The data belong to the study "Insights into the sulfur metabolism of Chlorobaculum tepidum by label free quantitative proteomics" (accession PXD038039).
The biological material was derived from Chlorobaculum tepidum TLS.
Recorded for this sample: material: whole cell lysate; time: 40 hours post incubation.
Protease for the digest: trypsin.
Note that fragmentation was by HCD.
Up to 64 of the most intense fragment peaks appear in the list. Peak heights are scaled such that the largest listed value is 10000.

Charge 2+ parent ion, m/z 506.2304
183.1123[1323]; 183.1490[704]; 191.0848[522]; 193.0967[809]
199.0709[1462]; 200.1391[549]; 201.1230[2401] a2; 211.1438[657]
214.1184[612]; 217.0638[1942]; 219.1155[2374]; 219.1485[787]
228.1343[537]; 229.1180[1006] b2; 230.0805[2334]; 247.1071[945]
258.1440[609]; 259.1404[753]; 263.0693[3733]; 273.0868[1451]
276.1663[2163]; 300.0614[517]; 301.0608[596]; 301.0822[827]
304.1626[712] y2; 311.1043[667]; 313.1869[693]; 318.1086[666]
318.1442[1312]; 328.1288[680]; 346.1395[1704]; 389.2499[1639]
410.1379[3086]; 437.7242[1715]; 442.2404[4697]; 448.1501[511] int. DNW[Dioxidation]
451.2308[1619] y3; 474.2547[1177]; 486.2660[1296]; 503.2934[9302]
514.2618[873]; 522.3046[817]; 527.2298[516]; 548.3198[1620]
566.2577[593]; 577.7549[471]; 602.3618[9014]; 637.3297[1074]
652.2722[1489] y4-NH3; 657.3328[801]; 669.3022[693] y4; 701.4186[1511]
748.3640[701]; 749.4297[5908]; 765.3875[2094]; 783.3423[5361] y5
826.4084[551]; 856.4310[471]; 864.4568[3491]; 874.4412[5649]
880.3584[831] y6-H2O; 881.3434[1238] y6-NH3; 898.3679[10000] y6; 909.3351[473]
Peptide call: IDNW[Dioxidation]FER
Probability correct: 90%
Mods: dioxidation on W4
Elemental formula: C45H62N12O15
Precursor mass error: +0.5 ppm
Bond coverage: 5 of 6
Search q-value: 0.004
Source protein: Outer membrane lipoprotein Blc (blc, Q8KBG4)
Protein's organism: Chlorobaculum tepidum
Neutral mass: 1010.446 Da